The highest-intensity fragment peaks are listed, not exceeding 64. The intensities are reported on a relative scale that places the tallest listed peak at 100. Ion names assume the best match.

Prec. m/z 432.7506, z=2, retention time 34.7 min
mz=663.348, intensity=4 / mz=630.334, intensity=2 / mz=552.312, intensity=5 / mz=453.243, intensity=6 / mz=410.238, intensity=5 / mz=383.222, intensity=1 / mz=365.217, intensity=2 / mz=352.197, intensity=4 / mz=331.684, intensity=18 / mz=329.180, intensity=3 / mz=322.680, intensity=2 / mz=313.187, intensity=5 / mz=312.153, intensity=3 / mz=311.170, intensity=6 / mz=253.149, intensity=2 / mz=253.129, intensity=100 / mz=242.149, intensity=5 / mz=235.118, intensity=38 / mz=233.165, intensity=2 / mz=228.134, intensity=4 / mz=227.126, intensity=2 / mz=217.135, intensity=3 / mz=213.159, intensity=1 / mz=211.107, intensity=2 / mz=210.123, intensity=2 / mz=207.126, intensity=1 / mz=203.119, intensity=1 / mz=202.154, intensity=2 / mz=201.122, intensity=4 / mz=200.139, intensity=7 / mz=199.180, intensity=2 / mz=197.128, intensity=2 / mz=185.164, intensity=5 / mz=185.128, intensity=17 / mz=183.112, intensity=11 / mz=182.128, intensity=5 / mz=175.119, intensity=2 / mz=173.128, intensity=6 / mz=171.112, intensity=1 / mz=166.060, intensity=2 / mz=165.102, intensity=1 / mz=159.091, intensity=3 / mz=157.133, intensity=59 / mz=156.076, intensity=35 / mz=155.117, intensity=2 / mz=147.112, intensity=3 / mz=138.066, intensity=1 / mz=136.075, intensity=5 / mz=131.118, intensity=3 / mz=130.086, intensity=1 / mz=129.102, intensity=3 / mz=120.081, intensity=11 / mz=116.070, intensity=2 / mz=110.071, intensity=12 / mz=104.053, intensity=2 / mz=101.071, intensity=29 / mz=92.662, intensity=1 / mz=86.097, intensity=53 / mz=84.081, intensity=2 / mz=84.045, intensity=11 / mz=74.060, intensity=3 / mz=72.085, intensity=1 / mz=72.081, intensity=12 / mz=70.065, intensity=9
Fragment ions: 156.076 -> y1 +H; 253.129 -> y2 +P; 352.197 -> y3 +V; 453.243 -> y4 +T; 227.126 -> y4++; 552.312 -> y5 +V; 185.128 -> b2 +AL; 313.187 -> b3 +Q; 138.066 -> y1-H2O; 235.118 -> y2-H2O; 663.348 -> y6-NH3; 331.684 -> y6-H2O++; 157.133 -> a2; 173.128 -> internal-VT-CO; 183.112 -> internal-VT-H2O; 197.128 -> internal-VP; 200.139 -> internal-QV-CO; 201.122 -> internal-VT; 228.134 -> internal-QV; 242.149 -> internal-LQ; 311.170 -> internal-QVT-H2O; 329.180 -> internal-QVT; 70.065 -> imm. P; 72.081 -> imm. V; 74.060 -> imm. T; 84.045 -> imm. Q-NH3; 86.097 -> imm. L/I; 101.071 -> imm. Q; 110.071 -> imm. H
Rank 1: ALQVTVPH (confidence 0.99)
Modifications: none
Monoisotopic mass: 863.4865 Da
Cleavages seen: 6 of 7
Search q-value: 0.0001
Precursor neutral mass: 863.487 Da
Cleavage: one end was not made by the enzyme

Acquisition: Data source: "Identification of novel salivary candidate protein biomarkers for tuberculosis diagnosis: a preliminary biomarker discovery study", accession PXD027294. The specimen is from Homo sapiens. Recorded for this sample: material: saliva. The digest was prepared with trypsin. The fragmentation method was HCD, and the measurements were made on Q Exactive.